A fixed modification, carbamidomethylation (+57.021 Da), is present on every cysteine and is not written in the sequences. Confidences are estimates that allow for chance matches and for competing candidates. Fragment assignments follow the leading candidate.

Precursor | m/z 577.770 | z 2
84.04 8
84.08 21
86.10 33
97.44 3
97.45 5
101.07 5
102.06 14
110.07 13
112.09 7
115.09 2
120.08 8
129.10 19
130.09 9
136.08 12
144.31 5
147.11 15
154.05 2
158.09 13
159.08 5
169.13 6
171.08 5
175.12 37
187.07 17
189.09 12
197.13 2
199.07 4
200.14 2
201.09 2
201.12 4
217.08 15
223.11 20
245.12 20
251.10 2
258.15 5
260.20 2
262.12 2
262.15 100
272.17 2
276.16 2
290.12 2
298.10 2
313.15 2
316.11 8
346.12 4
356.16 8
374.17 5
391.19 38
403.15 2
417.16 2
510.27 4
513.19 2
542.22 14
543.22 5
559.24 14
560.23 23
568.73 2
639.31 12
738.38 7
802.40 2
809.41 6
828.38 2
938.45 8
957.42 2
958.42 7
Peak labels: 175.12 y1, 217.08 b2, 102.06 immonium E, 158.09 y1-NH3, 136.08 immonium Y, 639.31 y5, 189.09 a2, 84.04 immonium E-H2O, 938.45 y8, 112.09 immonium R-NH3, 738.38 y6, 809.41 y7, 346.12 b3, 510.27 y4, 199.07 b2-H2O, 417.16 b4
First choice: SEEAVEAYTR (confidence 99%)
Modifications: none
Calculated monoisotopic mass: 1153.5251 Da
Backbone bonds with an ion: 6 of 9
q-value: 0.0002
Protein: PEX5-related protein (Pex5l, Q8C437)
Position in protein: 465-474
Protein's organism: Mus musculus
Order not fixed by the main ion series: S1-E2, A7-T9

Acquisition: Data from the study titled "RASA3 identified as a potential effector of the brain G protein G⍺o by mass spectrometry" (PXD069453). The sample comes from Mus musculus. The sample: material: whole brain lysate immunoprecipitate; treatment: anti-Gαo IP, GDP; dose: 100 µM nucleotide; extract: gel plug in-gel tryptic digest. The proteins were cleaved with trypsin. Mass spectrometer: Q Exactive Plus. Fragmentation method: HCD.